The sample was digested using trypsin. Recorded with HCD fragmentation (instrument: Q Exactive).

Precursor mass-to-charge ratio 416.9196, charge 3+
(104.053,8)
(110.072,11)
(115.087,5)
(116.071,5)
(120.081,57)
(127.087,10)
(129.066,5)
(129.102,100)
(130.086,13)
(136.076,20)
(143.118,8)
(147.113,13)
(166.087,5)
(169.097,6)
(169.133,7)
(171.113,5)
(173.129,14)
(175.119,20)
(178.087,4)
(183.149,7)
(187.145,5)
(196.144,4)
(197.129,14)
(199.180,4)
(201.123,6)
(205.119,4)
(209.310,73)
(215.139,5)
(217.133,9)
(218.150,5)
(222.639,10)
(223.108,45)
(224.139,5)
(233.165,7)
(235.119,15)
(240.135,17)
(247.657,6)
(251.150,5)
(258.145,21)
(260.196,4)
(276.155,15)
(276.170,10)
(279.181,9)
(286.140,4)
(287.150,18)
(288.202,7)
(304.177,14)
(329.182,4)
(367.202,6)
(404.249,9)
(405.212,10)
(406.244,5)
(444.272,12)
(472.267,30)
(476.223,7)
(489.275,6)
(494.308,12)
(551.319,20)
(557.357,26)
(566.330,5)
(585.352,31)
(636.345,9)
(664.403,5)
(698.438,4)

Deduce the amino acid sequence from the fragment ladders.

Precursor m/z 416.9196, charge 3+, neutral mass 1247.737 Da.

Series: y; read from: C-terminus; start: water plus a proton (19.018):
y1 147.113: +128.095 = K
y2 276.155: +129.042 = E
y3 404.249: +128.094 = K
y4 551.319: +147.070 = F
y5 664.403: +113.084 = L/I
Remaining mass between the last y ion and MH+: 584.34 = unidentified residues

Take a proton (1.007) as the start and read the b series from the N-terminus:
b2 304.177: +303.170 = perhaps F + R (order unknown)
b4 472.267: +168.090 = perhaps A + P (order unknown)
b5 585.352: +113.085 = L/I
b6 698.438: +113.086 = L/I

Reading, N- to C-terminus: <303.170><168.090>LLFKEK (unresolved stretches are given as masses). L = Leu or Ile.

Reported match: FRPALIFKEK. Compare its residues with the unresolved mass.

Gap 303.170 -> FR (303.170)
Gap 168.090 -> PA (168.090)
Its calculated mass is 1247.739 Da, and the precursor gives 1247.737.

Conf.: 99%
Fragment annotation: 129.102 -> y1-H2O | 120.081 -> F immonium | 585.352 -> b5 | 472.267 -> b4 | 557.357 -> a5 | 258.145 -> y2-H2O | 551.319 -> y4 | 287.150 -> b2-NH3 | 276.155 -> y2 | 304.177 -> b2 | 147.113 -> y1 | 130.086 -> y1-NH3 | 444.272 -> a4 | 405.212 -> int. FKE | 404.249 -> y3 | 664.403 -> y5 | 698.438 -> b6